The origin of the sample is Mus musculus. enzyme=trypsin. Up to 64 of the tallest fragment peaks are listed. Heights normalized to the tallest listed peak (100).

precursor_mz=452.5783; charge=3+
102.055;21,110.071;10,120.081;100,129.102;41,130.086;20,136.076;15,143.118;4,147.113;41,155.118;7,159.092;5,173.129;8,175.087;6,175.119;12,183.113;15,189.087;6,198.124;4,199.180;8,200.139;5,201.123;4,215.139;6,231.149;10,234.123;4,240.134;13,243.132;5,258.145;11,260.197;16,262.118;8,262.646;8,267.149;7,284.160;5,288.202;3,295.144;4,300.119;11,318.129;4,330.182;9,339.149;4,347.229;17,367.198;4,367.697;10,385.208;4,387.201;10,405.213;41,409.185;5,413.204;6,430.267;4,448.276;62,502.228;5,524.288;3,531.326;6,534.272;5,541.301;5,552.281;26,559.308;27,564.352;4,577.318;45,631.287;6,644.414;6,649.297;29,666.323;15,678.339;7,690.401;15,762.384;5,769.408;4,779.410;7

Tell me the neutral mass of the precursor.
1354.713 Da. Working: subtract the proton mass 1.00728 from the m/z, then multiply by 3.

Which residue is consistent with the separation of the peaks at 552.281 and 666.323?
The match is asparagine (N): gap 114.042, residue mass 114.043.

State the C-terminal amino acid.
The residue is lysine (K).

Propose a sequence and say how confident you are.
KEFFNLETSIK
Confidence in the match: 0.99
Other possibilities: none

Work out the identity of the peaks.
147.113 → y_1
260.197 → y_2
347.229 → y_3
448.276 → y_4
577.318 → y_5
690.401 → y_6
258.145 → b_2
405.213 → b_3
552.281 → b_4
666.323 → b_5
779.410 → b_6
129.102 → y_1-H2O
130.086 → y_1-NH3
430.267 → y_4-H2O
559.308 → y_5-H2O
240.134 → b_2-H2O
387.201 → b_3-H2O
534.272 → b_4-H2O
649.297 → b_5-NH3
762.384 → b_6-NH3
524.288 → a_4
173.129 → internal SI-CO
183.113 → internal SI-H2O
189.087 → internal TS
201.123 → internal SI
215.139 → internal LE-CO
234.123 → internal FN-CO
243.132 → internal LE
262.118 → internal FN
267.149 → internal FF-CO
295.144 → internal FF
300.119 → internal ETS-H2O
318.129 → internal ETS
409.185 → internal FFN
102.055 → imm. E
120.081 → imm. F

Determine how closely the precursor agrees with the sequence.
The m/z should be 452.5784 in theory, so the error is -0.1 ppm.

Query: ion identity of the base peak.
The peak at m/z 120.081 belongs to imm. F, i.e. the immonium ion of phenylalanine.

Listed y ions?
y1, y2, y3, y4, y5 and y6.

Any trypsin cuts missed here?
Yes, 1; the enzyme did not cut after K1.